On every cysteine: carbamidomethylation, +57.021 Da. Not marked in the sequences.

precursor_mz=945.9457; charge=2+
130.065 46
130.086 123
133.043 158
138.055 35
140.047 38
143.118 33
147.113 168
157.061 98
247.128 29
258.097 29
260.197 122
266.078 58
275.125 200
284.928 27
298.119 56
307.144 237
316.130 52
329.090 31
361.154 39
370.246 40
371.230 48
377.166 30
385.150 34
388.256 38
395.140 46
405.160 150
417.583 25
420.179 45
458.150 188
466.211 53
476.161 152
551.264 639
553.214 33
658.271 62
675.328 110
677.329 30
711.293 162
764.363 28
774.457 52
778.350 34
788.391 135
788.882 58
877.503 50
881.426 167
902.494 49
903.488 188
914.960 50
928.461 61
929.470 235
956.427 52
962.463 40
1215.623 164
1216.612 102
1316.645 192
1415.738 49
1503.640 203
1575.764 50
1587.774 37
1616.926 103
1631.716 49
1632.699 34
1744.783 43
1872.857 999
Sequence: EWCVTPRPTSCEQLK
Confidence: 0.99
PTMs: only the fixed ones; Theoretical neutral mass: 1889.8764 Da; Error: +0.2 ppm; Explained intensity: 32%; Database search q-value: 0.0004; Precursor neutral mass: 1889.877 Da
Fragment ions:
  147.113 y1 +K
  260.197 y2 +L
  388.256 y3 +Q
  677.329 y5 +CE
  764.363 y6 +S
  962.463 y8 +PT
  1215.623 y10 +PR
  1415.738 y12 +VT
  1575.764 y13 +C
  788.391 y13²⁺
  881.426 y14²⁺ +W
  316.130 b2 +EW
  476.161 b3 +C
  1503.640 b12
  1744.783 b14 +QL
  130.086 y1-NH3
  370.246 y3-H2O
  371.230 y3-NH3
  298.119 b2-H2O
  458.150 b3-H2O
  658.271 b5-H2O
  361.154 int(CVT)
  133.043 imm C(cam)

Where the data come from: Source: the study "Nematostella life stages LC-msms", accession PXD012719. Source organism: Nematostella vectensis. Enzyme: trypsin. The data come from Q Exactive. Multiply charged fragments may be listed at their singly charged m/z, since the data were charge-deconvoluted.